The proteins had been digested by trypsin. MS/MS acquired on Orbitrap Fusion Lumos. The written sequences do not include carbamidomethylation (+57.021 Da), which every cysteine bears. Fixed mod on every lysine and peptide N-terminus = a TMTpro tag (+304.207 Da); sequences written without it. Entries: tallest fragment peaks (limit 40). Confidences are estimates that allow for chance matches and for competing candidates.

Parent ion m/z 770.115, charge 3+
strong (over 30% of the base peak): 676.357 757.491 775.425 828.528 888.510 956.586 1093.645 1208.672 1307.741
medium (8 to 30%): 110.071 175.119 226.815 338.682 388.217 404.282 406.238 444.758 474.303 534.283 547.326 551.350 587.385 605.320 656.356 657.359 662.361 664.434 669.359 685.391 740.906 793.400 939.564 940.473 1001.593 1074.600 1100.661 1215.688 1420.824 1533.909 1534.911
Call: NDAAVLLVDHQAGLLSLVR
Probability correct: 99%
Other contenders: n/a
Elemental formula: C96[13C]7H175N27[15N]2O30; Calculated mass: 2307.3235 Da; Explained intensity: 74%; Cleavages seen: 14 of 18; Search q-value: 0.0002; Measured neutral mass: 2307.323 Da
Peak annotations: 110.071 = immonium H; 175.119 = y1; 474.303 = y4; 534.283 = b2; 547.326 = y10^2; 587.385 = y5; 605.320 = b3; 676.357 = b4; 740.906 = b11^2; 757.491 = y7; 775.425 = b5; 828.528 = y8; 888.510 = b6; 939.564 = y9-17; 956.586 = y9; 1001.593 = b7; 1093.645 = y10; 1100.661 = b8; 1208.672 = y11; 1215.688 = b9; 1307.741 = y12; 1420.824 = y13; 1533.909 = y14; 1534.911 = y14+i
Likely co-fragmented peptide: VFIM[Oxidation]DDAEQFMPNYLR/3 at m/z 770.38, with 551.350 = b2; 662.361 = y5; 664.434 = b3; 793.400 = y6; 940.473 = y7